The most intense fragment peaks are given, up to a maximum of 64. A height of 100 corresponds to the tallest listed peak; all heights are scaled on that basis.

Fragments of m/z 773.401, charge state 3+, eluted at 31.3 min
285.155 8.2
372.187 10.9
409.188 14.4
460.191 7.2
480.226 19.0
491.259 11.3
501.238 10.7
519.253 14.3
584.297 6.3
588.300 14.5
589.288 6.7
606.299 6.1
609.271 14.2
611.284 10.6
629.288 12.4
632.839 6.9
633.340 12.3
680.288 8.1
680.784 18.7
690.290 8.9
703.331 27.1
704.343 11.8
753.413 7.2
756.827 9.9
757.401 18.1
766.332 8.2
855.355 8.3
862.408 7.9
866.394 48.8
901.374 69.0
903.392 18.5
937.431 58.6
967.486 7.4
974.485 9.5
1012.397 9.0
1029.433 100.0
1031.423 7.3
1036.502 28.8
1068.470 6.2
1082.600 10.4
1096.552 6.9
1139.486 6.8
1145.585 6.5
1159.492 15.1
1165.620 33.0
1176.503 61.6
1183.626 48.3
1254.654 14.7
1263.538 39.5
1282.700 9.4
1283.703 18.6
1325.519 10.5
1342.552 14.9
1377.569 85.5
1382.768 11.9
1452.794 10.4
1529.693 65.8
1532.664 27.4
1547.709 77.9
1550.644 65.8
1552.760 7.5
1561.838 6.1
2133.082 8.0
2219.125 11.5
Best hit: VSNAGSLKPLDTVVAYDEGNLR
Chance of being right: 90%
Calculated mass: 2317.1914 Da | Bond coverage: 8 of 21 | From protein: NAD(P)-binding protein (PDIGIT_LOCUS2719, A0A9W4XR56) | Residues: 127-148 | Taxon: Periconia digitata | Stretches of unproven order: S2-A4, G5-T12, E18-R22
Interpreted peaks: 937.43 (y8), 866.39 (y7), 1183.63 (b12), 1165.62 (b12-H2O), 1036.50 (y9), 703.33 (y6), 588.30 (y5), 633.34 (b13-NH3++), 2219.13 (y21), 372.19 (b4), 1452.79 (b15), 1282.70 (b13), 285.16 (internal GNL), 632.84 (b13-H2O++)

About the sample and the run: The sample was prepared from Periconia digitata. The sample: strain: Y3 (CNCM I-4278); material: mycelium. Enzyme used for proteolysis: trypsin. These spectra were measured on timsTOF Pro.